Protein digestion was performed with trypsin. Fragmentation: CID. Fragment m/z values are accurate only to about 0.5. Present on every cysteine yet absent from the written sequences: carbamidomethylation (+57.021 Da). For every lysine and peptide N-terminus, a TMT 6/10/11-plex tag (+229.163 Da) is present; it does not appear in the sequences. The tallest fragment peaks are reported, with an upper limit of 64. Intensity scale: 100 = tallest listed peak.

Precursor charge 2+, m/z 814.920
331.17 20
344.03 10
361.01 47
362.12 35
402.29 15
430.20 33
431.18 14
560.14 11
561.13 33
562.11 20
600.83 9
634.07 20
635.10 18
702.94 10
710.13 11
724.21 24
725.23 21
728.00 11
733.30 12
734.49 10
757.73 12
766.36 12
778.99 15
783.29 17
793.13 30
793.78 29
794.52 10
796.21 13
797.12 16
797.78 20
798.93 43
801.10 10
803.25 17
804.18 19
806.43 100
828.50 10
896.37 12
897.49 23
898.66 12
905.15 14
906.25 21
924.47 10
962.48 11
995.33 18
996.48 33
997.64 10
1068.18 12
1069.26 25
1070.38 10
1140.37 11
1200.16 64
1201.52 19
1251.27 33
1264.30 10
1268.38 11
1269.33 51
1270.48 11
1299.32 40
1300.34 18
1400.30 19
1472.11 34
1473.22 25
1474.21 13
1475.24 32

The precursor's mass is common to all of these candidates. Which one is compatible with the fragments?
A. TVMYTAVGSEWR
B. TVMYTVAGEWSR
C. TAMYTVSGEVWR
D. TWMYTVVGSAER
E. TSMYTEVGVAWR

Answer: A
b and y ions that find a matching peak: 14 for A, 11 for B, 7 for C, 1 for D and 4 for E.

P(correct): 99%
Fragment annotation: 331.17 [b1] | 344.03 [y2-NH3] | 361.01 [y2] | 430.20 [b2] | 560.14 [y4-NH3] | 561.13 [b3] | 634.07 [y5] | 724.21 [b4] | 733.30 [y6] | 804.18 [y7] | 896.37 [b6] | 905.15 [y8] | 995.33 [b7] | 1068.18 [y9] | 1268.38 [b10]